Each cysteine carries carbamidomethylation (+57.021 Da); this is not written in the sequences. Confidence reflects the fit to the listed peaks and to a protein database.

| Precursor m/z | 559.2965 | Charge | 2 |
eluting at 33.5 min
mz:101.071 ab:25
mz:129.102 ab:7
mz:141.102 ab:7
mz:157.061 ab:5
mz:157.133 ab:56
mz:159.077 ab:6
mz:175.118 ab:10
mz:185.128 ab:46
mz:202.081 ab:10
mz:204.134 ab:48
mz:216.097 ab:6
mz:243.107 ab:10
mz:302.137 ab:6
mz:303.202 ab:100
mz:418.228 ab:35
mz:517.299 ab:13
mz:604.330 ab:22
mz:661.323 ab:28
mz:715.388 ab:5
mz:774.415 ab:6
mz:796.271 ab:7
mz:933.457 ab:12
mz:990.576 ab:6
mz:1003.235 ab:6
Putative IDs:
* IASNQSVDVGK: 99%
Modifications: none; Monoisotopic mass: 1116.5775 Da; Bond coverage: 6 of 10; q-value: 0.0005; Source protein: Gag protein (Q61541); Location: 22-32; Taxon: Mus musculus; Neutral mass: 1116.578 Da
Assigned peaks: {"101.071": "imm. Q", "129.102": "y1-H2O", "157.133": "a2", "159.077": "int(AS)", "185.128": "b2", "202.081": "int(SN)", "204.134": "y2", "216.097": "int(QS)", "243.107": "int(NQ)", "302.137": "int(SVD)", "303.202": "y3", "418.228": "y4", "517.299": "y5", "604.330": "y6", "933.457": "y9"}

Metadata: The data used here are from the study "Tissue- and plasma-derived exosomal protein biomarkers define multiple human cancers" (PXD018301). Species listed for the study: Homo sapiens and Mus musculus. Sample details: strain: Pan02 (pancreatic cancer cell line); material: exosomes from cell culture supernatant; extract: sequential ultracentrifugation, tryptic digest. Digestion of the proteins employed trypsin. Tandem mass spectra were obtained by HCD.